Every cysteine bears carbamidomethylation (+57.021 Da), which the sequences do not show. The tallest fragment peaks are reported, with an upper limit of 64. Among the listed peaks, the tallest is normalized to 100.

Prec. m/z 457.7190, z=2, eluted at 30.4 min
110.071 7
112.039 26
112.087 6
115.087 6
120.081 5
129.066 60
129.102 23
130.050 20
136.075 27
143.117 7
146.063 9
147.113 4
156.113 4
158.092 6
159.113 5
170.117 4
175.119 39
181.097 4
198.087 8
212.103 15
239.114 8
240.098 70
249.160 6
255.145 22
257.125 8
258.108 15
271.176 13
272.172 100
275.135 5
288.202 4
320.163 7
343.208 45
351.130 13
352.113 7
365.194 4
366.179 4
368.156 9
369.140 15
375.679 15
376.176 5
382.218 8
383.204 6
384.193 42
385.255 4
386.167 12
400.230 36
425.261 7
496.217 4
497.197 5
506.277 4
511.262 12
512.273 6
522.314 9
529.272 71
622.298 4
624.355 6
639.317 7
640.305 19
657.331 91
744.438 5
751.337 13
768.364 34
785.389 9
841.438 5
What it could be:
1. (ac)-SQQEQPR - confident
Modifications: acetylation on the N-terminus | Theoretical neutral mass: 913.4254 Da | Precursor error: -2.1 ppm | Observed mass: 913.423 Da | Stretches of unproven order: none
Interpreted peaks: y2 at 272.17 | y5 at 657.33 | y4 at 529.27 | b2-H2O at 240.10 | y6-H2O^2 at 384.19 | y1 at 175.12 | y3 at 400.23 | y6-NH3 at 768.36 | y2-NH3 at 255.15 | b1 at 130.05 | y5-NH3 at 640.31 | b3-NH3 at 369.14 | b2 at 258.11 | b3 at 386.17 | y4-H2O at 511.26 | b3-H2O at 368.16 | y6 at 785.39 | internal-QQ at 257.13 | y3-H2O at 382.22 | y5-H2O^2 at 320.16 | y5-H2O at 639.32 | y3-NH3 at 383.20 | y1-NH3 at 158.09 | imm(R-NH3) at 112.09 | b4-H2O at 497.20

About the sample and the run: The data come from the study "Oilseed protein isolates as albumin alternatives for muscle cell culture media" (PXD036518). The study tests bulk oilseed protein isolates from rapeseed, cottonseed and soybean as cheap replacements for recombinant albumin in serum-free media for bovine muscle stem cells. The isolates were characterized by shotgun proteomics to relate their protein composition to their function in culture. The sample: organism: Brassica napus; material: rapeseed protein isolate; extract: alkaline extraction, acid precipitation, soluble at pH 7.2, ultrafiltration 3 kDa. The digesting enzyme was trypsin. Data were collected with HCD fragmentation on Orbitrap Exploris 480.